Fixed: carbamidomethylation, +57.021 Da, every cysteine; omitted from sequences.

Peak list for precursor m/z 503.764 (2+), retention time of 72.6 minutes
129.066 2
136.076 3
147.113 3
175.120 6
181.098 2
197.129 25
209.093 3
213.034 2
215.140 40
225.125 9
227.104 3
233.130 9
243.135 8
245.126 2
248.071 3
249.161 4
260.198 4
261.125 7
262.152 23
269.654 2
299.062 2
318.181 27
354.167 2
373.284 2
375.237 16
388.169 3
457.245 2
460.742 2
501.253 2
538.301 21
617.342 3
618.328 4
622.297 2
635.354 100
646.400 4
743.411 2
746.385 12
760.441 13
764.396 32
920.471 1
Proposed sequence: EIEPYISR
ID confidence: confident, 99%
Elemental formula: C45H71N11O15
Theoretical neutral mass: 1005.5131 Da
Share of listed intensity explained: 81%
Protein match: Collagen alpha-2(IV) chain (let-2, P17140)
Protein positions: 1624-1631
Protein's organism: Caenorhabditis elegans
Precursor neutral mass: 1005.513 Da
Fragment assignments:
y1: 175.120
y2: 262.152
y3: 375.237
y4: 538.301
y4^2: 269.654
y5: 635.354
y5^2: 318.181
y6: 764.396
b2: 243.135
y2-NH3: 245.126
y5-H2O: 617.342
y5-NH3: 618.328
y6-H2O: 746.385
b2-H2O: 225.125
b3-H2O: 354.167
a2: 215.140
int. EP-H2O: 209.093
int. EP: 227.104
int. PY-CO: 233.130
int. PY: 261.125
immonium Y: 136.076
Likely also present: SCNCLLLK/2 at m/z 504.25, with y1 147.113, b2 248.071, y2 260.198, y3 373.284, y5 646.400, y6 760.441, y7 920.471

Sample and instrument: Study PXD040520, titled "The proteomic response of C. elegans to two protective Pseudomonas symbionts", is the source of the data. The sample was sourced from Caenorhabditis elegans. Experimental condition: material: whole body; genotype: wild type; treatment: Pseudomonas lurida MYb11; time: 12 h post L4 (young adult); medium: peptone-free medium plates. Digestion enzyme: trypsin. The measurements used Orbitrap Fusion Lumos as the mass spectrometer and HCD for fragmentation.